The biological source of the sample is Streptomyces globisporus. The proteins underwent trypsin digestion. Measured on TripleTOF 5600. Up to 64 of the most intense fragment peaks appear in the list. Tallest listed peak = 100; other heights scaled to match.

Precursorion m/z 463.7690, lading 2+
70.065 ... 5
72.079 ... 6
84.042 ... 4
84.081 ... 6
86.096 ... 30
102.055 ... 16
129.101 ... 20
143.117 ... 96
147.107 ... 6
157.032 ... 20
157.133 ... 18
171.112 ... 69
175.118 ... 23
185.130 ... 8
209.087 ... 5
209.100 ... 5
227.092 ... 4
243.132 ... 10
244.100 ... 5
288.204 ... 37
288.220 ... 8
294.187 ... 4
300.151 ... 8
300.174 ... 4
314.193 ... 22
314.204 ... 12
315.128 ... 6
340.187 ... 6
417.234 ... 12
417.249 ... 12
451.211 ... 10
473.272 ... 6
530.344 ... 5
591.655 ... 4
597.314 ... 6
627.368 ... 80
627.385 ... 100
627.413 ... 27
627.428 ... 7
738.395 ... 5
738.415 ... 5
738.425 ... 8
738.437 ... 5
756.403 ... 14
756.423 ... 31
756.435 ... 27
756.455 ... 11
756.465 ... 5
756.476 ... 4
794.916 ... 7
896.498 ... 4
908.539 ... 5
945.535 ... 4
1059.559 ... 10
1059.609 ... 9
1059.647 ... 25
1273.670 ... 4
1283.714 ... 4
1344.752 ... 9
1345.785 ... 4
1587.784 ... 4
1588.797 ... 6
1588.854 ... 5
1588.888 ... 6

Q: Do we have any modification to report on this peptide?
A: None to report.

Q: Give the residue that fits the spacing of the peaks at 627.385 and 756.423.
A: The observed gap, 129.038, agrees with the residue mass of glutamate (E), 129.043.

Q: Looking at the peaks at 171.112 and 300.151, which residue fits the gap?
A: The distance between the peaks is 129.039, which fits the residue mass of glutamate (E), 129.043.

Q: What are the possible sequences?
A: GIEPLELR
Match probability: 95%
Not ruled out: none in contention

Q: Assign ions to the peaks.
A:
ion	m/z
P immonium	70.065
L/I immonium	86.096
E immonium	102.055
a2	143.117
b2	171.112
y1	175.118
internal IE	243.132
y2	288.204
b3	300.151
y5^2	314.193
internal IEP	340.187
y3	417.249
y5	627.385
y6-H2O	738.415
y6	756.423

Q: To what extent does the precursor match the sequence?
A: Error in ppm: +0.2 (calculated m/z 463.7689).